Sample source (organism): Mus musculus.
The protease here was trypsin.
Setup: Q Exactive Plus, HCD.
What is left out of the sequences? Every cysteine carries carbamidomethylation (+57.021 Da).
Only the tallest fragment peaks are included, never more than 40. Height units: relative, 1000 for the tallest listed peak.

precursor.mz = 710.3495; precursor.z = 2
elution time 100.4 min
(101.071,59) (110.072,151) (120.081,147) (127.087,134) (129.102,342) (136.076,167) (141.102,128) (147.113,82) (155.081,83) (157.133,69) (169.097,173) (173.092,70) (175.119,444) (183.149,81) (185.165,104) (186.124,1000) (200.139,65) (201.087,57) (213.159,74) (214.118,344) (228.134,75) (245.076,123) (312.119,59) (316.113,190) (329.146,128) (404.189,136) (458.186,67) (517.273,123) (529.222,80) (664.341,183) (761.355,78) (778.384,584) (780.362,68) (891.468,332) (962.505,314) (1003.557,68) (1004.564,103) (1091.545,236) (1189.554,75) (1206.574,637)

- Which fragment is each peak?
  - imm. F, 120.081
- internal-EA-CO, 173.092
- y1, 175.119
- a2, 186.124
- internal-IN-CO, 200.139
- internal-EA, 201.087
- b2, 214.118
- internal-IN, 228.134
- internal-DE, 245.076
- b3-NH3, 312.119
- internal-DEA, 316.113
- b3, 329.146
- y3, 404.189
- b4, 458.186
- y4, 517.273
- b5, 529.222
- y5, 664.341
- y6-NH3, 761.355
- y6, 778.384
- y7, 891.468
- y8, 962.505
- y9, 1091.545
- y10-NH3, 1189.554
- y10, 1206.574

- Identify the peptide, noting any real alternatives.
  NVDEAINFINDR [0.99]